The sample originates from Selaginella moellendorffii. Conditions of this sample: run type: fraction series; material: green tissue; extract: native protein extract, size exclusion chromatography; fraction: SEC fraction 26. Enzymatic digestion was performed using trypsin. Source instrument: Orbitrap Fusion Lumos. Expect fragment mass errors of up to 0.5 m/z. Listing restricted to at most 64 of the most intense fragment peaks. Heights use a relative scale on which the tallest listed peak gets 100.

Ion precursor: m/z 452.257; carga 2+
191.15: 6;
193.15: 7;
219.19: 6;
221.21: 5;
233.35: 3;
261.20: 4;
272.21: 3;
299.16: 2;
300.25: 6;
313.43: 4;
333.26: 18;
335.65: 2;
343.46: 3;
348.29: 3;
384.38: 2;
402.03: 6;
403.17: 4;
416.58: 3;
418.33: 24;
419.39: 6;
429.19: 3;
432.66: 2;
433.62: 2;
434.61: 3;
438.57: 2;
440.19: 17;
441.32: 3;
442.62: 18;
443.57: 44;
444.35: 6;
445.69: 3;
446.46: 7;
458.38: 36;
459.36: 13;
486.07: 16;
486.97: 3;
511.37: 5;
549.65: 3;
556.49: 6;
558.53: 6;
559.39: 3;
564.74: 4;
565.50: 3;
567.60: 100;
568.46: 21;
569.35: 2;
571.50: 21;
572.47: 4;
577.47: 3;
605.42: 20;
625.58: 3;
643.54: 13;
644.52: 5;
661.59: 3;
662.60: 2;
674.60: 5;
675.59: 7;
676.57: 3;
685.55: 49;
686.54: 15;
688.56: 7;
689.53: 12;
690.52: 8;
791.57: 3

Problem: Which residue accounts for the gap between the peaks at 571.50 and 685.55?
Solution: The residue mass of asparagine (N) is 114.04, which matches the gap of 114.05.

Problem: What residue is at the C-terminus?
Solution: Arginine, symbol R.

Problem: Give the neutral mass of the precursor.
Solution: The value is 902.499 Da, the product of (m/z − 1.00728) and 2.

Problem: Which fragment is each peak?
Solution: {"y4": 458.38, "y5": 571.50, "y6": 685.55, "b2": 219.19, "b3": 333.26, "b4": 446.46, "a2": 191.15, "a4": 418.33, "precursor-H2O 2+": 443.57, "y4 iso1": 459.36, "y5 iso1": 572.47, "y6 iso1": 686.54}

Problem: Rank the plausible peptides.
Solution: AFNLPVSR, fairly high, 95%